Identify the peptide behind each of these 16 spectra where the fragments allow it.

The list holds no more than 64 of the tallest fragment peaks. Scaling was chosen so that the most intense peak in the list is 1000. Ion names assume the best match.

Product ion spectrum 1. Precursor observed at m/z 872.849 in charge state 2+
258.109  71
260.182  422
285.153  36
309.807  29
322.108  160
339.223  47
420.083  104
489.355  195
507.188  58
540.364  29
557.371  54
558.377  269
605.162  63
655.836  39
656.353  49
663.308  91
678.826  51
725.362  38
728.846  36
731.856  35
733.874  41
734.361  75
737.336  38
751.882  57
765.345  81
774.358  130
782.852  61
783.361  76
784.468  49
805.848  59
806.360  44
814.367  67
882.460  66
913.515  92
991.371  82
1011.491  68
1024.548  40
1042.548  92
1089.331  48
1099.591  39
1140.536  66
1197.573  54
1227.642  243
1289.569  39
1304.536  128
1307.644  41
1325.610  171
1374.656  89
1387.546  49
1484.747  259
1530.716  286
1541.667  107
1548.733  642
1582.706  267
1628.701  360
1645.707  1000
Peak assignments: y3 +M[Oxidation]SS[Phospho] 420.083 | y5 +GQ 605.162 | y9 1089.331 | b2 +R[Label:13C(6)]P 260.182 | b4 +PK[Label:2H(4)] 489.355 | b5 +S[Phospho] 656.353 | b7 +PE 882.460 | b8 +E 1011.491 | b9 +E 1140.536 | b10 +G 1197.573 | b11 +Q 1325.610 | b11++ 663.308 | y3-H3PO4 322.108 | y5-H3PO4 507.188 | y9-H3PO4 991.371 | y12-H3PO4 1387.546 | b3-H2O 339.223 | b5-H3PO4 558.377 | b7-H3PO4 784.468 | b8-H3PO4 913.515 | b9-H3PO4 1042.548 | b10-H3PO4 1099.591 | b11-H3PO4 1227.642 | b12-H3PO4 1374.656 | b13-H2O 1541.667
Candidate: R[Label:13C(6)]PPK[Label:2H(4)]S[Phospho]PEEEGQM[Oxidation]SS[Phospho], fairly high; alternatively R[Label:13C(6)]PPK[Label:2H(4)]S[Phospho]PEEEGQM[Oxidation]S[Phospho]S, very low
Too few site-determining ions to place the modification firmly.
Matched intensity: 40%
Neutral mass: 1743.683 Da

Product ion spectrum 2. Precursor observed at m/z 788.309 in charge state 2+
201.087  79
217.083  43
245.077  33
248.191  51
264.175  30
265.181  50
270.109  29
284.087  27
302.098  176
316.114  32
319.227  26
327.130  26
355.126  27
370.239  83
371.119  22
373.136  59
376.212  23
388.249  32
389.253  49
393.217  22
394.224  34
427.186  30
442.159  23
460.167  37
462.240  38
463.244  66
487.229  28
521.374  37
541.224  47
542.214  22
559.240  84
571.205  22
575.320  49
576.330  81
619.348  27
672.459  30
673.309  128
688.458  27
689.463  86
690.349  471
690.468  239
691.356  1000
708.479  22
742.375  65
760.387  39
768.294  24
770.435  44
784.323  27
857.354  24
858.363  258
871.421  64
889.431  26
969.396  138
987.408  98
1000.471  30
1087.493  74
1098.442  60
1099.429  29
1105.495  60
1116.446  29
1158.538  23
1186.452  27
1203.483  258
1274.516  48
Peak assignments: y2 +PK[Label:2H(4)] 248.191 | y5 +GSS[Phospho] 559.240 | y8 +GQN 858.363 | y9 +E 987.408 | y10 +E 1116.446 | y11 +S 1203.483 | y12 +A 1274.516 | b3 +GDE 302.098 | b4 +A 373.136 | b5 +S 460.167 | y5-NH3 542.214 | y7-NH3 784.323 | y8-H3PO4 760.387 | y9-H3PO4 889.431 | y9-H2O 969.396 | y10-H2O 1098.442 | y10-NH3 1099.429 | y11-NH3 1186.452 | b3-H2O 284.087 | b4-H2O 355.126 | b5-H2O 442.159 | b6-H2O 571.205 | internal-DEA 316.114
Candidate: GDEASEEGQNGSS[Phospho]PK[Label:2H(4)], medium; alternatively GDEASEEGQNGS[Phospho]SPK[Label:2H(4)], very low
Too few site-determining ions to place the modification firmly.
Neutral mass: 1574.603 Da

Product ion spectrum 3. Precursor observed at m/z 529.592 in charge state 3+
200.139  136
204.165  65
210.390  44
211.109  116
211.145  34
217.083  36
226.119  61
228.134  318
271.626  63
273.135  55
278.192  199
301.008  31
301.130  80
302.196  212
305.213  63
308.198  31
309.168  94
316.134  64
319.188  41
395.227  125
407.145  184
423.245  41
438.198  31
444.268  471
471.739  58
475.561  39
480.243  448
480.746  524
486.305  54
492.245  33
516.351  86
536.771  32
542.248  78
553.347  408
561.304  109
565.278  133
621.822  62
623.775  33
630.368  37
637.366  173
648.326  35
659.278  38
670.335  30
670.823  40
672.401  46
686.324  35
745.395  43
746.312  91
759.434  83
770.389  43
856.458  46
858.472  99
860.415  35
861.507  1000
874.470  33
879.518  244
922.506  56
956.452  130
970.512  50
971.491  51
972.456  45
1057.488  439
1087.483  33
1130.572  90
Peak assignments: y2 +PR[Label:13C(6)] 278.192 | y4 +PS[Phospho] 542.248 | y4++ 271.626 | b2 +AK[Label:2H(4)] 204.165 | y4-H3PO4 444.268 | y6-H3PO4 630.368 | y7-H3PO4 745.395 | y9-H3PO4 970.512
Candidate: AK[Label:2H(4)]PAM[Oxidation]PQDSVPS[Phospho]PR[Label:13C(6)], low
Neutral mass: 1585.754 Da

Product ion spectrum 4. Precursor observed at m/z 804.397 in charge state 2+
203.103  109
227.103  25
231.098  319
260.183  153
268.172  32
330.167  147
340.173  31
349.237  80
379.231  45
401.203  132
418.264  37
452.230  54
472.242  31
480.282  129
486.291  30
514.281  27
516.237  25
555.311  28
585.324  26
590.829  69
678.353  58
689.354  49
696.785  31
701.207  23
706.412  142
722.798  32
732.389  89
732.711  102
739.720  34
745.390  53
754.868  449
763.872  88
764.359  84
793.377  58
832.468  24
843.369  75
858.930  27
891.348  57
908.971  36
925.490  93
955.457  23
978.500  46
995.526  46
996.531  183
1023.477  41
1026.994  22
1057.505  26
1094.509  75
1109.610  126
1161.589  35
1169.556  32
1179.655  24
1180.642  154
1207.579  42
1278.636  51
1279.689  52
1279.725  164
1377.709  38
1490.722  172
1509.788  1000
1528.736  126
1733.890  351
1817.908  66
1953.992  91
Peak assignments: y3 +PTK[Label:2H(4)] 349.237 | y4 +S[Phospho] 516.237 | y7 +DME 891.348 | y8 +K[Label:2H(4)] 1023.477 | y9 +A 1094.509 | y10 +L 1207.579 | y11 +A 1278.636 | y12 +V 1377.709 | y12++ 689.354 | b2 +TE 231.098 | b3 +V 330.167 | b4 +A 401.203 | b5 +L 514.281 | b6 +A 585.324 | b8 +K[Label:2H(4)]D 832.468 | y4-H3PO4 418.264 | y6-H3PO4 678.353 | y7-H3PO4 793.377 | y8-H3PO4 925.490 | y9-H3PO4 996.531 | y10-H3PO4 1109.610 | y10-H3PO4++ 555.311 | y11-H3PO4 1180.642 | y11-H3PO4++ 590.829 | y12-H3PO4 1279.725 | b11-H3PO4 1161.589 | a2 203.103 | a5 486.291
Candidate: TEVALAK[Label:2H(4)]DMES[Phospho]PTK[Label:2H(4)], fairly high
Matched intensity: 37%
Neutral mass: 1606.779 Da

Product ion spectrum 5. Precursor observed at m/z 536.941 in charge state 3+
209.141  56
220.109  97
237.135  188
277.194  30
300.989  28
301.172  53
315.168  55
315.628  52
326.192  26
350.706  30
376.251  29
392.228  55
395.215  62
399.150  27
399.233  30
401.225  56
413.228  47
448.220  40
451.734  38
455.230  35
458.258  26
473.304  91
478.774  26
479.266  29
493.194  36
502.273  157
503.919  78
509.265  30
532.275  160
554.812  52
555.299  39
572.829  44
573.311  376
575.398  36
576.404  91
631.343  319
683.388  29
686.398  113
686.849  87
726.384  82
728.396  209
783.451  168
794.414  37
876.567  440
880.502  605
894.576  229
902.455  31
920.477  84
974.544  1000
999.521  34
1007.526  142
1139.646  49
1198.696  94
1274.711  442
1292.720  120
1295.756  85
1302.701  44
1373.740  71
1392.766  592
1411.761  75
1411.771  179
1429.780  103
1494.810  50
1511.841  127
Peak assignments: y3 +GYR[Label:13C(6)] 401.225 | y4 +T 502.273 | y5 +A 573.311 | y6 +L 686.398 | y7 +P 783.451 | y7++ 392.228 | y8 +P 880.502 | y11++ +YR[Label:13C(6)]S[Phospho] 686.849 | y12+++ +H 503.919 | b2 +VH 237.135 | y2-H2O 326.192 | y5-H2O 555.299 | y11-H3PO4 1274.711 | y12-H3PO4 1411.761 | b5-H3PO4 631.343 | b6-H3PO4 728.396 | b7-H3PO4++ 413.228 | a2 209.141 | internal-YR[Label:13C(6)]S[Phospho] 493.194
Candidate: VHYR[Label:13C(6)]S[Phospho]PPLATGYR[Label:13C(6)], high
Matched intensity: 39%
Neutral mass: 1607.801 Da

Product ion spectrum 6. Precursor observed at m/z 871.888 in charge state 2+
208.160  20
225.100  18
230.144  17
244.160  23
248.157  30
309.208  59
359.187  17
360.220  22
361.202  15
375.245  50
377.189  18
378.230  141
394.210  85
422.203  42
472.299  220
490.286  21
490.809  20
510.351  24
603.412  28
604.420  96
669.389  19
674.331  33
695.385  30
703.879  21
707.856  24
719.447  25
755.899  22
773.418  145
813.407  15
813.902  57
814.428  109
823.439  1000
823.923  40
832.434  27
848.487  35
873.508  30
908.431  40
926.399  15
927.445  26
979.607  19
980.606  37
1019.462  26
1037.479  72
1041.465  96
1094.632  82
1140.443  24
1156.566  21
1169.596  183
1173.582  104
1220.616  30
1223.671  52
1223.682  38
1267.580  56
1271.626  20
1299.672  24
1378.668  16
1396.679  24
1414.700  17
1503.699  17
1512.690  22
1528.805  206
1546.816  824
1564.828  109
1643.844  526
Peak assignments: y2 +GK[Label:2H(4)] 208.160 | y3 +T 309.208 | b2 +K[Label:2H(4)]D 248.157 | b4 +EL 490.286 | b10 1267.580 | y4-H3PO4 378.230 | y5-H3PO4 510.351 | y8-H3PO4 873.508 | y13-H3PO4 1512.690 | b2-H2O 230.144 | b3-H2O 359.187 | b6-H3PO4 674.331 | b8-H3PO4 908.431 | b9-H3PO4 1037.479 | b10-H3PO4 1169.596
Candidate: K[Label:2H(4)]DELS[Phospho]DYAEK[Label:2H(4)]S[Phospho]TGK[Label:2H(4)], fairly high; alternatively K[Label:2H(4)]DELS[Phospho]DYAEK[Label:2H(4)]ST[Phospho]GK[Label:2H(4)], very low
Too few site-determining ions to place the modification firmly.
Matched intensity: 14%
Neutral mass: 1741.761 Da

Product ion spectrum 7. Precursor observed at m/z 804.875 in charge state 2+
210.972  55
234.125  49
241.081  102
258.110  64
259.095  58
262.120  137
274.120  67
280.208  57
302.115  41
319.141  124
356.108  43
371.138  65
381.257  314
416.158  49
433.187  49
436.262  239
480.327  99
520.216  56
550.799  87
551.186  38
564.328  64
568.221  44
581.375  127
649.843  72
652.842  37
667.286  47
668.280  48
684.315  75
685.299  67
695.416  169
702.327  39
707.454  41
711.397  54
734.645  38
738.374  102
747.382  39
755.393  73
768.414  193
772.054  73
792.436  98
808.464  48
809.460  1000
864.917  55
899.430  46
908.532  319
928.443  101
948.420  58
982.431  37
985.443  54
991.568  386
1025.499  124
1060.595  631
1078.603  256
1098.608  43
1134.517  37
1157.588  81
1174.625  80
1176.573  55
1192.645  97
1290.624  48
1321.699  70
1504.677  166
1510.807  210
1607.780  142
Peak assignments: y2 +VR[Label:13C(6)] 280.208 | y3 +T 381.257 | y4 +V 480.327 | y5 +T 581.375 | y6 +N 695.416 | y7 +N 809.460 | y8 +V 908.532 | y10 +ST[Phospho] 1176.573 | y11 +N 1290.624 | b3 +GNF 319.141 | b4 +N 433.187 | b5 +S 520.216 | y7-NH3 792.436 | y9-H3PO4 991.568 | y10-H3PO4 1078.603 | y11-H3PO4 1192.645 | b3-NH3 302.115 | b4-NH3 416.158 | b7-H3PO4 702.327 | internal-NF-CO 234.125 | internal-NF 262.120
Candidate: GNFNST[Phospho]VNNTVTVR[Label:13C(6)], high
Matched intensity: 48%
Neutral mass: 1607.735 Da

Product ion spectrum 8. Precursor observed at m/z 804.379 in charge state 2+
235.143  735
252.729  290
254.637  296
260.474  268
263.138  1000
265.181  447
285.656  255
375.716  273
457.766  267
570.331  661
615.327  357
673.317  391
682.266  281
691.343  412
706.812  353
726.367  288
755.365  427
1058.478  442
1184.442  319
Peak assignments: y2 +NK[Label:2H(4)] 265.181 | y5 +PAH 570.331 | y9 1058.478 | y12++ +ISS 673.317 | b2 +VY 263.138 | a2 235.143
Candidate: VYISSPHSS[Phospho]PAHNK[Label:2H(4)], low; alternatively VYISSPHS[Phospho]SPAHNK[Label:2H(4)], very low
Too few site-determining ions to place the modification firmly.
Neutral mass: 1606.743 Da

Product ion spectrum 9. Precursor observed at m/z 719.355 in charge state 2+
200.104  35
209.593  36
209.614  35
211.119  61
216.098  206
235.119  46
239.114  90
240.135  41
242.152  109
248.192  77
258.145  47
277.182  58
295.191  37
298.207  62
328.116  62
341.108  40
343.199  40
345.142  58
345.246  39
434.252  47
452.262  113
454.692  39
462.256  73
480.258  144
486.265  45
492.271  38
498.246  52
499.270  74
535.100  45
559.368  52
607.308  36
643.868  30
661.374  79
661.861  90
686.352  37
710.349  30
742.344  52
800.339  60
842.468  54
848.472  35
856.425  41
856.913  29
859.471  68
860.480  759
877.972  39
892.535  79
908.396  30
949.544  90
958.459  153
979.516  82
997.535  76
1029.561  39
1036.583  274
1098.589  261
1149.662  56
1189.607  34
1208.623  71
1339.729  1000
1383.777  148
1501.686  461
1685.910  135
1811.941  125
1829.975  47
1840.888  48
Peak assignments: y3 +GSK[Label:2H(4)] 295.191 | y9 958.459 | b2 +LQ 242.152 | b3 +T 343.199 | b4 +H 480.258 | b8 848.472 | y3-H2O 277.182 | y5-H3PO4 492.271 | y9-H3PO4 860.480 | y10-H3PO4 997.535 | y10-H3PO4++ 499.270 | y11-H3PO4 1098.589 | b12-H3PO4 1189.607 | a4 452.262 | p-H2O++ 710.349
Candidate: LQTHPSLAS[Phospho]QGSK[Label:2H(4)], medium; alternatively LQTHPSLASQGS[Phospho]K[Label:2H(4)], very low
Too few site-determining ions to place the modification firmly.
Neutral mass: 1436.695 Da

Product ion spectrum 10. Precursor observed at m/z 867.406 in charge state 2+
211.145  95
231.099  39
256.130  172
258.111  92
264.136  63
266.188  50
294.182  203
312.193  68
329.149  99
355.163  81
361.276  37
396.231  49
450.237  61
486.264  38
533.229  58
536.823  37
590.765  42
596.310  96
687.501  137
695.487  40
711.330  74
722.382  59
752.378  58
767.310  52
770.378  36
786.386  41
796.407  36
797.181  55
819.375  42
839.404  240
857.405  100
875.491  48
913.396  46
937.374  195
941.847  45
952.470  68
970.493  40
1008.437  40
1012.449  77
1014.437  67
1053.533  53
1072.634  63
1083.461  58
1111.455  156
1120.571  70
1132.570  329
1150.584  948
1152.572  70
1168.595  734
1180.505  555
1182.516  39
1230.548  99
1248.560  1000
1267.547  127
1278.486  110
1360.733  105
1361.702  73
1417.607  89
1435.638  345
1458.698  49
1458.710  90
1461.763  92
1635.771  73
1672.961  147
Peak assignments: y3 +NTR[Label:13C(6)] 396.231 | y5 +AE 596.310 | y7 +SS 770.378 | y8 +S[Phospho] 937.374 | y11 +PTI 1248.560 | y13 +PL 1458.698 | y8-H3PO4 839.404 | y10-H3PO4 1053.533 | y11-H3PO4 1150.584 | y11-H2O 1230.548 | y13-H3PO4 1360.733 | y14-H3PO4 1461.763 | b3-H2O 258.111 | b4-H2O 355.163 | internal-TPL-H2O 294.182 | internal-TPL 312.193
Candidate: SSTPLPTIS[Phospho]SSAENTR[Label:13C(6)], medium; alternatively SSTPLPTISSS[Phospho]AENTR[Label:13C(6)], very low; alternatively SSTPLPTISS[Phospho]SAENTR[Label:13C(6)], very low
Too few site-determining ions to place the modification firmly.
Neutral mass: 1732.797 Da

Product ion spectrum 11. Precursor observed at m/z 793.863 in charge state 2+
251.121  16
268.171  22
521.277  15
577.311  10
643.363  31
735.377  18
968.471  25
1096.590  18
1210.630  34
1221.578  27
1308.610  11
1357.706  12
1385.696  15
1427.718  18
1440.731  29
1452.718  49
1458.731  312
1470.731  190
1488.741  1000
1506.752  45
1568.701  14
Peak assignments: y2 +SR[Label:13C(6)] 268.171 | y13 1308.610 | b10 968.471 | y5-H3PO4 521.277 | y11-H3PO4 1096.590 | y12-H3PO4++ 577.311 | y13-H3PO4 1210.630 | y14-H3PO4 1357.706 | b13-H3PO4 1221.578 | a2 251.121
Candidate: MFGGPGTASR[Label:13C(6)]PSS[Phospho]SR[Label:13C(6)], low; alternatively MFGGPGTASR[Label:13C(6)]PS[Phospho]SSR[Label:13C(6)], low
Too few site-determining ions to place the modification firmly.
Neutral mass: 1585.711 Da

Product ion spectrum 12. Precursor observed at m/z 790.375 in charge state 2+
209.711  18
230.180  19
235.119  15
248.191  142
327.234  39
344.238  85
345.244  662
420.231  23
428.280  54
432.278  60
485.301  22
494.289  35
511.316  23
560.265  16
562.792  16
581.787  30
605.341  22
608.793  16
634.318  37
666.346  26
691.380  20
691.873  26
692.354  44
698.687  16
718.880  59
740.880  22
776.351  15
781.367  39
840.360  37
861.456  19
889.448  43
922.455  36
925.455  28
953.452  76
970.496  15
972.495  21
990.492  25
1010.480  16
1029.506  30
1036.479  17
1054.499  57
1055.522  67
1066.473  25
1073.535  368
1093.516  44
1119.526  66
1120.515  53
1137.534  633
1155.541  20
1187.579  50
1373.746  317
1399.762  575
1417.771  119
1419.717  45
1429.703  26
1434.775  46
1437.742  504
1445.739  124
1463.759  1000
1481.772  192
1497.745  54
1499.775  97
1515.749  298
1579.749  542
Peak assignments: y2 +PK[Label:2H(4)] 248.191 | y3 +P 345.244 | b3 +R[Label:13C(6)]QE 420.231 | b7 840.360 | b8 +I 953.452 | b9 +T 1054.499 | y2-H2O 230.180 | y3-H2O 327.234 | y4-H3PO4 428.280 | b8-CH4SO 889.448 | b9-CH4SO 990.492 | b9-H2O 1036.479 | b10-H3PO4 1137.534 | a8 925.455 | p-H2O++ 781.367 | p 1579.749
Candidate: R[Label:13C(6)]QEM[Oxidation]ESGITT[Phospho]PPK[Label:2H(4)], high
Matched intensity: 33%
Neutral mass: 1578.735 Da

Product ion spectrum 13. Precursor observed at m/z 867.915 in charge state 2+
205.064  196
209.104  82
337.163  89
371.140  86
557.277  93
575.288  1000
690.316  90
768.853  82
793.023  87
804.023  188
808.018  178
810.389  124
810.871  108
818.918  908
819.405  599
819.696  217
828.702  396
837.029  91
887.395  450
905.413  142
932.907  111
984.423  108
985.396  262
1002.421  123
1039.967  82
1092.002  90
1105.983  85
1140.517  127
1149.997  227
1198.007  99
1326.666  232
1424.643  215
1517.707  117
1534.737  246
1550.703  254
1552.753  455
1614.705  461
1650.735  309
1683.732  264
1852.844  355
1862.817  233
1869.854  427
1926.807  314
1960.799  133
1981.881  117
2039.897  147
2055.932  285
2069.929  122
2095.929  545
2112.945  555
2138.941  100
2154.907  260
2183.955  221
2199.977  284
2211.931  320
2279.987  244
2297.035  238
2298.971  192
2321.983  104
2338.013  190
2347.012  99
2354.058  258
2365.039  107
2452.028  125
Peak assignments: none
Candidate: unknown
Neutral mass: 1733.815 Da

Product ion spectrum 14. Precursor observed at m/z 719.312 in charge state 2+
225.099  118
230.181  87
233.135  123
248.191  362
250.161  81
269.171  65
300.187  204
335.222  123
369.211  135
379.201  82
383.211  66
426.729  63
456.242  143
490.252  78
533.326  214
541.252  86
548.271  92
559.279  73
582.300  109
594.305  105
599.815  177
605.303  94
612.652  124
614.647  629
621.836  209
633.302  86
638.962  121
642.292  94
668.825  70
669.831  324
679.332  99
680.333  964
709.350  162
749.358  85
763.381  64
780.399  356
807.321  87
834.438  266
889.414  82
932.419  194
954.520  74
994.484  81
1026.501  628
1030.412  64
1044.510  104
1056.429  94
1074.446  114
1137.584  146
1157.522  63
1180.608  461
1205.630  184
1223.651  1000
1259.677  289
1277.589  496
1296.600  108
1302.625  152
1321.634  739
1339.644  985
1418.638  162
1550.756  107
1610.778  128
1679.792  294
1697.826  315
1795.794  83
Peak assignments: y2 +PK[Label:2H(4)] 248.191 | y3 +S 335.222 | y5 +PT 533.326 | b2 +R[Label:13C(6)]H 300.187 | y2-H2O 230.181 | b3-H3PO4 369.211 | b4-H3PO4 456.242 | b7-H3PO4 807.321
Candidate: R[Label:13C(6)]HS[Phospho]SPSS[Phospho]PTSPK[Label:2H(4)], very low; alternatively R[Label:13C(6)]HSS[Phospho]PSS[Phospho]PTSPK[Label:2H(4)], very low; alternatively R[Label:13C(6)]HSS[Phospho]PS[Phospho]SPTSPK[Label:2H(4)], very low; alternatively R[Label:13C(6)]HS[Phospho]SPS[Phospho]SPTSPK[Label:2H(4)], very low
Too few site-determining ions to place the modification firmly.
Neutral mass: 1436.609 Da

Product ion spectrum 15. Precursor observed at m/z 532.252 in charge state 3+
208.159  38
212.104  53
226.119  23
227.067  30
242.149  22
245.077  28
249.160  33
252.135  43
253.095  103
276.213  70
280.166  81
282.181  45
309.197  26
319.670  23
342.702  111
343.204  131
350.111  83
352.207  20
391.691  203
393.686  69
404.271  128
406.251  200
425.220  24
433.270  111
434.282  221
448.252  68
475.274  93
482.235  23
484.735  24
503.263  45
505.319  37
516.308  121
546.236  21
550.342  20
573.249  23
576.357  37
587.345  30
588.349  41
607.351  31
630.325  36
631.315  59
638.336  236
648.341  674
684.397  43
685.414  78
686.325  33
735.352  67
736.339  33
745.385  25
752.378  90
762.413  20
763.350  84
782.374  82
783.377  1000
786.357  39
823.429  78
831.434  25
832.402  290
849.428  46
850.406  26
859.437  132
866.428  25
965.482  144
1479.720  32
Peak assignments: y2 +QR[Label:13C(6)] 309.197 | y3 +P 406.251 | y4 +S[Phospho] 573.249 | b2 +R[Label:13C(6)]L 276.213 | b3 +Q 404.271 | b5 +ED 648.341 | b7 +PN 859.437 | y4-H3PO4 475.274 | y5-H3PO4 638.336 | y5-H3PO4++ 319.670 | y6-H3PO4 752.378 | y7-H3PO4 849.428 | y7-H3PO4++ 425.220 | b5-H2O 630.325 | b5-NH3 631.315
Candidate: R[Label:13C(6)]LQEDPNYS[Phospho]PQR[Label:13C(6)], high
Matched intensity: 31%
Neutral mass: 1593.734 Da

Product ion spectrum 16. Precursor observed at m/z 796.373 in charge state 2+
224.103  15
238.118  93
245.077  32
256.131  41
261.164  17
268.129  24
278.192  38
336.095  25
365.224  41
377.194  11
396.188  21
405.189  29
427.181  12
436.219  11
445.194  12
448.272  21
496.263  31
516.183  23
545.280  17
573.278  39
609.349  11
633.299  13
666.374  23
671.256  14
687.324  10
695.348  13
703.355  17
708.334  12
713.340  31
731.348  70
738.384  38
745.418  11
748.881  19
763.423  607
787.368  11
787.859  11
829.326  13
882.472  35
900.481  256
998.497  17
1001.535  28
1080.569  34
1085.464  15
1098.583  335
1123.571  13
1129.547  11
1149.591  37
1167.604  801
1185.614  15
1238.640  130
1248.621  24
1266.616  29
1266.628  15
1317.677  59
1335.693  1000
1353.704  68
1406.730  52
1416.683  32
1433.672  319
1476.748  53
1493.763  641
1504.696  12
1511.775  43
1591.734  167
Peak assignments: y2 +PR[Label:13C(6)] 278.192 | y3 +S 365.224 | y4 +M 496.263 | y5 +L 609.349 | y6 +G 666.374 | y7 +P 763.423 | y8 +H 900.481 | y9 +T 1001.535 | y10 +P 1098.583 | y11++ +S[Phospho] 633.299 | y13 +PA 1433.672 | y14 +A 1504.696 | b3 +SAP 256.131 | b8 829.326 | y2-NH3 261.164 | y7-H2O 745.418 | y8-H2O 882.472 | y10-H2O 1080.569 | y11-H3PO4 1167.604 | y12-H3PO4 1238.640 | y13-H3PO4 1335.693 | y13-H2O++ 708.334 | y14-H3PO4 1406.730 | b3-H2O 238.118 | b5-H3PO4 396.188 | b8-H3PO4 731.348 | b11-H3PO4 998.497 | b12-H3PO4 1129.547 | p-H2O++ 787.368 | p-NH3++ 787.859 | p 1591.734 | internal-PAS[Phospho] 336.095 | internal-PAS[Phospho]PTH 671.256
Candidate: SAPAS[Phospho]PTHPGLMSPR[Label:13C(6)], high
Matched intensity: 75%
Neutral mass: 1590.731 Da

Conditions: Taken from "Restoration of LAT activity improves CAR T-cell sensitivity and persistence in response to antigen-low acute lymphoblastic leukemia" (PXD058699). The sample analysed here came from Homo sapiens. The peptides come from proteins digested with trypsin. Spectrometer: Q Exactive HF-X. Multiply charged fragments may be listed at their singly charged m/z, since the data were charge-deconvoluted.